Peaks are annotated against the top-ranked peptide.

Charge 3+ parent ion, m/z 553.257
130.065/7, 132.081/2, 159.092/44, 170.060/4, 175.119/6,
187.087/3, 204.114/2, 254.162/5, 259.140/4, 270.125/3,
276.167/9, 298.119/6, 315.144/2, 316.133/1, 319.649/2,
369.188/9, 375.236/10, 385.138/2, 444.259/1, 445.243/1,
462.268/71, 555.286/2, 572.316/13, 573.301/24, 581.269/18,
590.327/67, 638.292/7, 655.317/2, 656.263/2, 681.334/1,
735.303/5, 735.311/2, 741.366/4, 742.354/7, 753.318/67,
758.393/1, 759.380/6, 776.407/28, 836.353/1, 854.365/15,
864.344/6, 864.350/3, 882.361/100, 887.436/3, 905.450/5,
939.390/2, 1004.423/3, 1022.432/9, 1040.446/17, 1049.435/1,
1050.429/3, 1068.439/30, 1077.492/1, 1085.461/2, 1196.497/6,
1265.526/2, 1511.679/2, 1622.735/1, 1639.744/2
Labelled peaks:
m/z 159.092: immonium W
m/z 175.119: y1
m/z 254.162: b2
m/z 259.140: y2-NH3
m/z 276.167: y2
m/z 298.119: int(EW-H2O)
m/z 315.144: int(WQ)
m/z 316.133: int(EW)
m/z 319.649: b6(2+)
m/z 369.188: b3
m/z 375.236: y3
m/z 385.138: int(DPDG)
m/z 444.259: y4-H2O
m/z 445.243: y4-NH3
m/z 462.268: y4
m/z 572.316: y5-H2O
m/z 573.301: y5-NH3
m/z 581.269: b5
m/z 590.327: y5
m/z 638.292: b6
m/z 735.303: b7-H2O
m/z 753.318: b7
m/z 758.393: y6-H2O
m/z 759.380: y6-NH3
m/z 776.407: y6
m/z 854.365: a8
m/z 864.350: b8-H2O
m/z 882.361: b8
m/z 887.436: y7-H2O
m/z 905.450: y7
m/z 1040.446: a9
m/z 1050.429: b9-H2O
m/z 1068.439: b9
m/z 1077.492: y9
m/z 1196.497: b10
m/z 1265.526: b11-H2O
ID: PRDPDGDEWQSVTR
Conf.: secure
Modified residues: none
Molecular formula: C69H104N22O26
Calculated mass: 1656.7492 Da
Source protein: Eukaryotic translation initiation factor 3 subunit A (LOC113502878, A0A7E5WI27)
Taxon: Trichoplusia ni
Observed mass: 1656.749 Da

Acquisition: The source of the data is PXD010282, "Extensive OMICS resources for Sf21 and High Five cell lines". Organisms in this study: Spodoptera frugiperda and Trichoplusia ni. Experimental condition: strain: High Five; material: cells; extract: tryptic peptides, high pH reversed-phase prefractionated; method: MaxQuant Andromeda peak list, HCD FTMS. Proteolysis: trypsin. Fragments with a clear isotope pattern were recalculated as singly charged ions.